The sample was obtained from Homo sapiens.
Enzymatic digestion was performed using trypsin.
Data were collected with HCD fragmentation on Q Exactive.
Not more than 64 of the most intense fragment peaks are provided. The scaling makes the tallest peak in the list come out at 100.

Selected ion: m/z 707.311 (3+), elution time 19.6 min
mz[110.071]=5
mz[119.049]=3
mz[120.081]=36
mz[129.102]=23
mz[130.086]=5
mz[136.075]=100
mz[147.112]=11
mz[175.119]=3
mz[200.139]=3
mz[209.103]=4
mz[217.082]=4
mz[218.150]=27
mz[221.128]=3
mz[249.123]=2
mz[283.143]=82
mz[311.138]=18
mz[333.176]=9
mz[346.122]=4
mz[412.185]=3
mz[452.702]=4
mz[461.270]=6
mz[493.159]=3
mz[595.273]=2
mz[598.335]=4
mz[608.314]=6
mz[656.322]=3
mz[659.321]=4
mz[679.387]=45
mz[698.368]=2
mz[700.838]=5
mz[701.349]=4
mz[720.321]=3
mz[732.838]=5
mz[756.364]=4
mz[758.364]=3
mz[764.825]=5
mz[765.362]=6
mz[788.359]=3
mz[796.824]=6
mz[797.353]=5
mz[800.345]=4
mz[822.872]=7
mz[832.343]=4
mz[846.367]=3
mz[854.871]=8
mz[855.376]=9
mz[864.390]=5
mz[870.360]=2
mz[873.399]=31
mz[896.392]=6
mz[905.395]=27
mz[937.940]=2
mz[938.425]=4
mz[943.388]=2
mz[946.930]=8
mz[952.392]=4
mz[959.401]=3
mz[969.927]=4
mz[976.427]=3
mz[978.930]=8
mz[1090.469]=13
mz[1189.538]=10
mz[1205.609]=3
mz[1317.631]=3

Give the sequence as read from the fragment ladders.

Neutral precursor mass: 2118.911 Da, from m/z 707.311 at charge 3+.

y-ion series, C-terminus onward, starting at 19.018 (water plus a proton):
y1 147.112: +128.094 = K
y2 218.150: +71.038 = A
y3 333.176: +115.026 = D
y4 461.270: +128.094 = K
y5 598.335: +137.065 = H
y6 758.364: +160.029 = C(+57.02)
y 976.427: +218.063 = possibly A + M(+15.99), or M + S
y 1090.469: +114.042 = N
y 1189.538: +99.069 = V
y 1317.631: +128.093 = K
From: last y ion; to: whole peptide (MH+); difference: 802.29 = a stretch of undetermined residues

Stepping through the b ions from the N-terminus, beginning from a proton (1.007):
b2 311.138: +310.131 = possibly F + Y
b3 412.185: +101.047 = T

Between the cleavages of b 412.185 and y 1317.631, by the precursor mass: 391.11 = a stretch of undetermined residues

So far the sequence reads {310.131}T{391.11}KVN{218.063}C(+57.02)HKDAK, with masses in place of the unread parts.

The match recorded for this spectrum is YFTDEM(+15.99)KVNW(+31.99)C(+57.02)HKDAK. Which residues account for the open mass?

The gap of 310.131 is YF, calculated 310.132.
The gap of 391.11 is DEM(+15.99), calculated 391.105.
The gap of 218.063 is W(+31.99), calculated 218.069.
The peptide's calculated mass is 2118.914 Da.

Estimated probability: 0.90
Matched peaks: 147.112 is y1 | 218.150 is y2 | 333.176 is y3 | 461.270 is y4 | 598.335 is y5 | 758.364 is y6 | 976.427 is y7 | 1090.469 is y8 | 1189.538 is y9 | 595.273 is y9²⁺ | 1317.631 is y10 | 659.321 is y10²⁺ | 732.838 is y11²⁺ | 797.353 is y12²⁺ | 854.871 is y13²⁺ | 905.395 is y14²⁺ | 978.930 is y15²⁺ | 311.138 is b2 | 412.185 is b3 | 129.102 is y1-H2O | 130.086 is y1-NH3 | 200.139 is y2-H2O | 959.401 is y7-NH3 | 700.838 is y11-CH4SO²⁺ | 765.362 is y12-CH4SO²⁺ | 788.359 is y12-H2O²⁺ | 822.872 is y13-CH4SO²⁺ | 873.399 is y14-CH4SO²⁺ | 896.392 is y14-H2O²⁺ | 946.930 is y15-CH4SO²⁺ | 969.927 is y15-H2O²⁺ | 283.143 is a2 | 217.082 is int. TD | 221.128 is int. FT-CO | 249.123 is int. FT | 346.122 is int. TDE | 493.159 is int. TDEM(+15.99) | 110.071 is H immonium | 120.081 is F immonium | 136.075 is Y immonium | 855.376 is y13²⁺ iso1